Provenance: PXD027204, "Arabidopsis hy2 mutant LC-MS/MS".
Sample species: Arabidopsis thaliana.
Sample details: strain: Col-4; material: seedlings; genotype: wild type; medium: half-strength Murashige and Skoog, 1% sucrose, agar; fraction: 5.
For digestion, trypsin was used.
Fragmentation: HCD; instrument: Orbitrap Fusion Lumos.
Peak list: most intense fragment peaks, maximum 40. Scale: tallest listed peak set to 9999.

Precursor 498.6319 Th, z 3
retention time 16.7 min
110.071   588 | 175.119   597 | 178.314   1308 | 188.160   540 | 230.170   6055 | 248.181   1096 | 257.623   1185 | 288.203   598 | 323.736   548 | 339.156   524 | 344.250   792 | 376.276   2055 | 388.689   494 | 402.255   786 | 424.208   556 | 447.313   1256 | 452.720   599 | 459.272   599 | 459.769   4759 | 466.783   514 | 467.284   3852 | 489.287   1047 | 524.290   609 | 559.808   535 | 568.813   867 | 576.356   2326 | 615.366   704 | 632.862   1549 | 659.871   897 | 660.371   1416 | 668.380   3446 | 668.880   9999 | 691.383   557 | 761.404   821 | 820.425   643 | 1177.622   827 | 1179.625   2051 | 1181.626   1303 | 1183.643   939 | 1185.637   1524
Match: (tmt)-SK(tmt)EDEAK(tmt)
Reliability: very strong
Modifications: a TMT 6/10/11-plex tag on the N-terminus, a TMT 6/10/11-plex tag on K2 and a TMT 6/10/11-plex tag on K7; Monoisotopic mass: 1492.8706 Da; Intensity explained: 32%; Measured neutral mass: 1492.874 Da; Order not fixed by the main ion series: S1-K2
Peak labels: 230.170 [intact tag], 376.276 [y1], 402.255 [b3^2+], 447.313 [y2], 459.769 [b4^2+], 524.290 [b5^2+], 559.808 [b6^2+], 576.356 [y3], 691.383 [y4], 820.425 [y5]